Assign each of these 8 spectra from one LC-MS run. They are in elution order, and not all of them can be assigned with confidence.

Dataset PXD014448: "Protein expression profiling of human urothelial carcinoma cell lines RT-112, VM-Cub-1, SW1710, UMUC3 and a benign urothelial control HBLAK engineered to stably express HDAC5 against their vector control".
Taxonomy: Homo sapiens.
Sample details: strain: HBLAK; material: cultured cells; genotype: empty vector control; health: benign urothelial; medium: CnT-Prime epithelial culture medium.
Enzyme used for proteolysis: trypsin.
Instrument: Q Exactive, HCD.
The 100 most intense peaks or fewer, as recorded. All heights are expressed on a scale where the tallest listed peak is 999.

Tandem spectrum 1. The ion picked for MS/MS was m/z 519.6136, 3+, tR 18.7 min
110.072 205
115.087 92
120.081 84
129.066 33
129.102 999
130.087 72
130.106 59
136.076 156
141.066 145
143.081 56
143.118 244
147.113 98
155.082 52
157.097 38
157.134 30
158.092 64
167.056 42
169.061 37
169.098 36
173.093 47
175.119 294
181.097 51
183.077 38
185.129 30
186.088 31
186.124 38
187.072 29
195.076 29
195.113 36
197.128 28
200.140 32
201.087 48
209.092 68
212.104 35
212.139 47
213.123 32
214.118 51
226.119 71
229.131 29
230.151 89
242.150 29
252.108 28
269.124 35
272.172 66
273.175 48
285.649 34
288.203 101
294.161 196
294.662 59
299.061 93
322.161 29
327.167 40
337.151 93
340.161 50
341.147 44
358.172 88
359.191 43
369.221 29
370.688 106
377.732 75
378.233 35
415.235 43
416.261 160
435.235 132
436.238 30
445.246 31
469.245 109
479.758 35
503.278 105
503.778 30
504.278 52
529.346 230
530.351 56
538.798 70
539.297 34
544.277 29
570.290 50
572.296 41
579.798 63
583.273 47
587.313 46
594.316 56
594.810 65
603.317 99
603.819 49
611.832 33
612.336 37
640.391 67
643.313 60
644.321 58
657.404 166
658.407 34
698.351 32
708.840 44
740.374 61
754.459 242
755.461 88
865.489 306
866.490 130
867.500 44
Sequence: unidentified
Measured neutral mass: 1555.819 Da

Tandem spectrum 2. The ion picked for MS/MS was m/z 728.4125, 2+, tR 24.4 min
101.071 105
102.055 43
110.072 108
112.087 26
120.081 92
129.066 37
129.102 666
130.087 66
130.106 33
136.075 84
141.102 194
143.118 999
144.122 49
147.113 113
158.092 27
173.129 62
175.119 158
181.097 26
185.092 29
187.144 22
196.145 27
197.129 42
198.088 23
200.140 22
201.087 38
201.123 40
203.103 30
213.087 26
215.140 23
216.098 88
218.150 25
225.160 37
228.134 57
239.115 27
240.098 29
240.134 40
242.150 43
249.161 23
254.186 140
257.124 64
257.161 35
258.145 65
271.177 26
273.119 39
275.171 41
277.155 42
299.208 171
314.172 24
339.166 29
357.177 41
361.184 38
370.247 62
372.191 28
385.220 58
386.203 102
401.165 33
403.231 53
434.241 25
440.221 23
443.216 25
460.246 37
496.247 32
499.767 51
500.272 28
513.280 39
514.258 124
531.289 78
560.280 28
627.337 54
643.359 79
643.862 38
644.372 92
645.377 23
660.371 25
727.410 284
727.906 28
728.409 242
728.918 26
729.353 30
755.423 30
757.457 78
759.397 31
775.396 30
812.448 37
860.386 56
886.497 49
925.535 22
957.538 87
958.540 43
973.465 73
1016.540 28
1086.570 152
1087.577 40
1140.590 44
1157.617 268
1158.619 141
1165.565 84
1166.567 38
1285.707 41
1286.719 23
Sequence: [Carbamidomethyl]-LKAEAELLQQQK (0.90)
Measured neutral mass: 1454.810 Da
Labelled peaks: 101.071 = Q immonium; 102.055 = E immonium; 129.102 = y1-H2O; 130.087 = y1-NH3; 130.106 = y1-H2O isotope; 143.118 = a1; 144.122 = a1 isotope; 147.113 = y1; 200.140 = int(KA); 201.087 = int(AE); 242.150 = int(LQ); 257.124 = int(QQ); 257.161 = y2-H2O; 258.145 = y2-NH3; 275.171 = y2; 299.208 = b2; 314.172 = int(AEL); 370.247 = b3; 385.220 = y3-H2O; 386.203 = y3-NH3; 401.165 = int(AEAE); 403.231 = y3; 443.216 = int(EAEL); 513.280 = y4-H2O; 514.258 = y4-NH3; 531.289 = y4; 643.359 = y11^2+; 643.862 = y11^2+ isotope; 644.372 = y5; 645.377 = y5 isotope; 728.409 = p^2+; 757.457 = y6; 812.448 = b7; 886.497 = y7; 925.535 = b8; 957.538 = y8; 958.540 = y8 isotope; 1086.570 = y9; 1087.577 = y9 isotope; 1140.590 = y10-NH3; 1157.617 = y10; 1158.619 = y10 isotope; 1285.707 = y11; 1286.719 = y11 isotope

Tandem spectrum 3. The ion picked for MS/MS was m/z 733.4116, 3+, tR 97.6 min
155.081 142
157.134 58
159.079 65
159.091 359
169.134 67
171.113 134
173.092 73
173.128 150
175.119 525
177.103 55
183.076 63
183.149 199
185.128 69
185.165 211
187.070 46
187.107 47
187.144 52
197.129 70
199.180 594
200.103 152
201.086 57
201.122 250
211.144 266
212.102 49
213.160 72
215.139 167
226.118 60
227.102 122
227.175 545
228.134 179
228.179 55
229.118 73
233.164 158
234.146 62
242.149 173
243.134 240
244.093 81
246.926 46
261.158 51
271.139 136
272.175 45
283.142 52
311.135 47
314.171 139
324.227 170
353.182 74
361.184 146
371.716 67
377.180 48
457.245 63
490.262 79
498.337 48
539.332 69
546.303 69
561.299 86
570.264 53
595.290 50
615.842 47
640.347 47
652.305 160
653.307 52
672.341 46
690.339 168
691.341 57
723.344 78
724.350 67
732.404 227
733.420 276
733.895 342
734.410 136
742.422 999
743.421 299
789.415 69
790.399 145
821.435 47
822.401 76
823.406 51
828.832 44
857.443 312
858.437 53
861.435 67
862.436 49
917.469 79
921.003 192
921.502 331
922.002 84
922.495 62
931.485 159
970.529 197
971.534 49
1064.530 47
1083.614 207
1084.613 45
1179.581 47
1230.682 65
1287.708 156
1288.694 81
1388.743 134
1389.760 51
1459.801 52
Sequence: LLLEAQAATGFLLDPVK[Carbamidomethyl]GER (0.75)
Measured neutral mass: 2197.213 Da
Labelled peaks: 175.119 = y1; 199.180 = a2; 227.175 = b2; 228.179 = b2 isotope; 271.139 = int(AQA); 314.171 = int(LEA); 361.184 = y3; 371.716 = y6^2+; 377.180 = int(ATGF); 546.303 = y4; 615.842 = y10^2+; 742.422 = y6; 743.421 = y6 isotope; 821.435 = y15-NH3^2+; 857.443 = y7; 970.529 = y8; 971.534 = y8 isotope; 1083.614 = y9; 1084.613 = y9 isotope; 1230.682 = y10; 1287.708 = y11; 1388.743 = y12; 1459.801 = y13

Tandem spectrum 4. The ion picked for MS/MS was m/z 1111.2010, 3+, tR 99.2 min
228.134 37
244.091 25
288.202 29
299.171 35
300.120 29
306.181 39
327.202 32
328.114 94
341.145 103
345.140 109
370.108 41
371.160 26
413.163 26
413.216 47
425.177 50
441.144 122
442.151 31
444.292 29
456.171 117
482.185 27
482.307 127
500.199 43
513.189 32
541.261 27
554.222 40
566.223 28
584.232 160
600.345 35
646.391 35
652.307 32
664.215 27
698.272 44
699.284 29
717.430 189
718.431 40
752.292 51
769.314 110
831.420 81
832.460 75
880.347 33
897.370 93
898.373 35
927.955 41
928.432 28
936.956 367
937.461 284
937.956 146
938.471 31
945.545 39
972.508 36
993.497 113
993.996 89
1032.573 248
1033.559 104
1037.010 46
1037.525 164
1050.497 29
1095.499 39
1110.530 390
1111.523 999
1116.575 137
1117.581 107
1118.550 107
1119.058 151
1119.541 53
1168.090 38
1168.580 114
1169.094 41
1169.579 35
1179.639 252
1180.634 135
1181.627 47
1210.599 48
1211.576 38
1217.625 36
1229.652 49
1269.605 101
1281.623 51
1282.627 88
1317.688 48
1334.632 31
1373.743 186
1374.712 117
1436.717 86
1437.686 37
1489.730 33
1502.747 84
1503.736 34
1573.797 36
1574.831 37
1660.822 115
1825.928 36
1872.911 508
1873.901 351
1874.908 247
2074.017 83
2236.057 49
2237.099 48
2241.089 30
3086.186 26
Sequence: DPDQGANAQVVYSLPDSAEGHFSIDATTGVIR as its M+1 isotope (0.99)
Measured neutral mass: 3330.581 Da (M+1 peak)
Labelled peaks: 228.134 = int(QV); 244.091 = int(DQ); 288.202 = y2; 299.171 = int(AQV); 300.120 = a3; 327.202 = int(QVV); 328.114 = b3; 341.145 = int(PDQ); 345.140 = int(SAEG); 413.216 = int(NAQV); 444.292 = y4; 456.171 = b4; 500.199 = int(PDSAE); 513.189 = b5; 566.223 = b6-H2O; 584.232 = b6; 646.391 = y6; 698.272 = b7; 717.430 = y7; 718.431 = y7 isotope; 752.292 = b8-NH3; 769.314 = b8; 832.460 = y8; 880.347 = b9-NH3; 897.370 = b9; 898.373 = b9 isotope; 927.955 = y18-H2O^2+; 928.432 = y18-NH3^2+; 936.956 = y18^2+; 937.461 = y18^2+ isotope; 937.956 = y18^2+ 2nd isotope; 945.545 = y9; 993.497 = y19^2+; 993.996 = y19^2+ isotope; 1032.573 = y10; 1037.010 = y20^2+; 1095.499 = b11; 1118.550 = y21^2+; 1119.058 = y21^2+ isotope; 1168.090 = y22^2+; 1179.639 = y11; 1180.634 = y11 isotope; 1181.627 = y11 2nd isotope; 1217.625 = y23^2+; 1281.623 = y24^2+; 1373.743 = y13; 1502.747 = y14; 1573.797 = y15; 1660.822 = y16; 1872.911 = y18; 1873.901 = y18 isotope; 1874.908 = y18 2nd isotope; 2236.057 = y21

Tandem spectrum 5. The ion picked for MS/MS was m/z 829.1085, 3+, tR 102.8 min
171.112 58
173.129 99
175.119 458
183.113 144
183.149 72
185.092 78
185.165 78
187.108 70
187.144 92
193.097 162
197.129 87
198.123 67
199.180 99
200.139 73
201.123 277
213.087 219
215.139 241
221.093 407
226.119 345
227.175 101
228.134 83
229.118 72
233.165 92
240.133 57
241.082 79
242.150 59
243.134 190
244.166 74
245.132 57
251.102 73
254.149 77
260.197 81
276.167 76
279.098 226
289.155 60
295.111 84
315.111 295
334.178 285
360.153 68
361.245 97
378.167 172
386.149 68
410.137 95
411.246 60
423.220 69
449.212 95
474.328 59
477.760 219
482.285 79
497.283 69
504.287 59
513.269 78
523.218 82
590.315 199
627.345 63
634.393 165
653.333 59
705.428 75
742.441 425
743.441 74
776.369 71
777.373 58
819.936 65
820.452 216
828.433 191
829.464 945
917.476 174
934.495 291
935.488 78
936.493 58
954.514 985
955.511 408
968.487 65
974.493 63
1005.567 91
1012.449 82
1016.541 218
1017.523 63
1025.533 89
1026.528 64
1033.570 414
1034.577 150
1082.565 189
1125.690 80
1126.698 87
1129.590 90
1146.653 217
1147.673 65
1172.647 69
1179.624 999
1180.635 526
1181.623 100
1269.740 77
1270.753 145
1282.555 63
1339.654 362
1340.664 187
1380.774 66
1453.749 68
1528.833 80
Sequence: unknown
Measured neutral mass: 2484.304 Da

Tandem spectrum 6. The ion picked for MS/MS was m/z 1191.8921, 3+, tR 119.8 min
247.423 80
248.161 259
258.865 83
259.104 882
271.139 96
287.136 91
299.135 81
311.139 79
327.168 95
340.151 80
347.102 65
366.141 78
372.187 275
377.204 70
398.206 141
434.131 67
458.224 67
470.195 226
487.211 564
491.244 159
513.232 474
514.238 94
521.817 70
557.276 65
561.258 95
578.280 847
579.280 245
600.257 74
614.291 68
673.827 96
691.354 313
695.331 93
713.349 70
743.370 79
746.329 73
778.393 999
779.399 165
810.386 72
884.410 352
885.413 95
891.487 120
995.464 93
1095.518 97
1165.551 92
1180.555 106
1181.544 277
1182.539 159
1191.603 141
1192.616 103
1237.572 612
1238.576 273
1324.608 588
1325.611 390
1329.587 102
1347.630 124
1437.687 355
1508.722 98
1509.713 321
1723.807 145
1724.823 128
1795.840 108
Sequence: [Carbamidomethyl]-SNLDPSNVDSLFYAAQASQALSGC[Carbamidomethyl]EISISNETK (0.65)
Measured neutral mass: 3572.654 Da
Labelled peaks: 248.161 = y2; 259.104 = b2; 271.139 = int(AAQ); 287.136 = int(QAS); 299.135 = int(PSN); 311.139 = int(FY); 347.102 = int(GC[Carbamidomethyl]E); 372.187 = b3; 377.204 = y3; 398.206 = int(PSNV); 434.131 = int(SGC[Carbamidomethyl]E); 470.195 = b4-NH3; 487.211 = b4; 491.244 = y4; 513.232 = int(PSNVD); 514.238 = int(PSNVD) isotope; 561.258 = y5-NH3; 578.280 = y5; 579.280 = y5 isotope; 691.354 = y6; 778.393 = y7; 779.399 = y7 isotope; 810.386 = y15-NH3^2+; 884.410 = b8; 885.413 = b8 isotope; 891.487 = y8; 1180.555 = y10; 1181.544 = b11-H2O; 1182.539 = b11-H2O isotope; 1237.572 = y11; 1238.576 = y11 isotope; 1324.608 = y12; 1325.611 = y12 isotope; 1329.587 = b12-NH3; 1437.687 = y13; 1508.722 = y14; 1509.713 = b13; 1723.807 = y16; 1724.823 = y16 isotope

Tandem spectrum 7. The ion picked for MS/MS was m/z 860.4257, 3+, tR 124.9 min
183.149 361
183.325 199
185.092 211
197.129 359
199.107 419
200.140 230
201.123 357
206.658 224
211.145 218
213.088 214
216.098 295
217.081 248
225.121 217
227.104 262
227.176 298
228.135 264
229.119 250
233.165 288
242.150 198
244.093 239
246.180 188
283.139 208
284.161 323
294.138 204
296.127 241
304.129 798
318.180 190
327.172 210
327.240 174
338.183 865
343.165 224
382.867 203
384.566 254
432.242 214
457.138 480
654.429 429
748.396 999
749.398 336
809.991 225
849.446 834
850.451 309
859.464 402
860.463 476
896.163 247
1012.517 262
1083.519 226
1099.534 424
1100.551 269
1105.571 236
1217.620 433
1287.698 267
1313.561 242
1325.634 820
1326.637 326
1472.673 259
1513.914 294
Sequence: TSLLMVFADGAFPESYTPTVFER as its M+1 isotope (0.60)
Measured neutral mass: 2578.255 Da (M+1 peak)
Labelled peaks: 244.093 = int(ADG); 284.161 = b3-H2O; 318.180 = int(VFA); 748.396 = y6; 749.398 = y6 isotope; 849.446 = y7; 850.451 = y7 isotope; 1012.517 = y8; 1099.534 = y9; 1325.634 = y11; 1326.637 = y11 isotope

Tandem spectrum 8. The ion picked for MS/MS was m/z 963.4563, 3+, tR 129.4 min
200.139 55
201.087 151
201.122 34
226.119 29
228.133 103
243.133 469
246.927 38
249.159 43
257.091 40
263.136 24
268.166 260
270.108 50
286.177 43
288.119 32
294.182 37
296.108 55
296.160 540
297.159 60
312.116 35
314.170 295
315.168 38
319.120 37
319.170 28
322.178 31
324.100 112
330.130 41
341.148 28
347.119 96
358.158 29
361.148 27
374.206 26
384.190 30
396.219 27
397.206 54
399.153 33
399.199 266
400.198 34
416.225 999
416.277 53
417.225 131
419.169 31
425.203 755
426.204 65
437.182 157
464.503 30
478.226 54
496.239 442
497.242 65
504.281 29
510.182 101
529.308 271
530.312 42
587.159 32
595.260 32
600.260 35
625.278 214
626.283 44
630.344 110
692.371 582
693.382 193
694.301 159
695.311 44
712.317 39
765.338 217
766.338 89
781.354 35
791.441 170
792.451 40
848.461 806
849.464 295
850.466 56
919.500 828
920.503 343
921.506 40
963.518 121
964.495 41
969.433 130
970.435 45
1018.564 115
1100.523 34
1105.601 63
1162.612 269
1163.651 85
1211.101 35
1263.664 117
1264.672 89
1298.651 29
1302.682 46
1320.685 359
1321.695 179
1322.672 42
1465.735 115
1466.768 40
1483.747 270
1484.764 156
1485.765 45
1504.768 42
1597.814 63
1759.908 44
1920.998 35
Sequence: EALE[Dehydrated]AESAWC[Carbamidomethyl]YLYGTGSVAGVYLPGSR (0.60); or EALEAE[Dehydrated]SAWC[Carbamidomethyl]YLYGTGSVAGVYLPGSR (0.15); or EALEAES[Dehydrated]AWC[Carbamidomethyl]YLYGTGSVAGVYLPGSR (0.10)
Measured neutral mass: 2887.347 Da
Labelled peaks (top candidate): 201.087 = b2; 228.133 = int(VAG); 268.166 = int(LPG); 270.108 = int(AES-H2O); 286.177 = a3; 288.119 = int(AES); 296.108 = int(C[Carbamidomethyl]Y-CO); 296.160 = b3-H2O; 312.116 = int(E[Dehydrated]AE); 314.170 = b3; 315.168 = int(GSVA); 319.120 = int(WC[Carbamidomethyl]-CO); 319.170 = y3; 324.100 = int(C[Carbamidomethyl]Y); 347.119 = int(WC[Carbamidomethyl]); 374.206 = int(YLP); 396.219 = y7^2+; 397.206 = a4; 399.153 = int(E[Dehydrated]AES); 399.199 = y4-NH3; 416.225 = y4; 417.225 = y4 isotope; 425.203 = b4; 426.204 = b4 isotope; 437.182 = int(C[Carbamidomethyl]YL); 478.226 = b5-H2O; 496.239 = b5; 497.242 = int(YLYG); 510.182 = int(WC[Carbamidomethyl]Y); 529.308 = y5; 530.312 = y5 isotope; 625.278 = b6; 626.283 = b6 isotope; 692.371 = y6; 694.301 = b7-H2O; 712.317 = b7; 765.338 = b8-H2O; 766.338 = b8-H2O isotope; 791.441 = y7; 792.451 = y7 isotope; 848.461 = y8; 849.464 = y8 isotope; 850.466 = y8 2nd isotope; 919.500 = y9; 920.503 = y9 isotope; 921.506 = y9 2nd isotope; 969.433 = b9; 970.435 = b9 isotope; 1018.564 = y10; 1105.601 = y11; 1162.612 = y12; 1263.664 = y13; 1264.672 = y13 isotope; 1302.682 = y14-H2O; 1320.685 = y14; 1321.695 = y14 isotope; 1465.735 = y15-H2O; 1483.747 = y15; 1759.908 = y17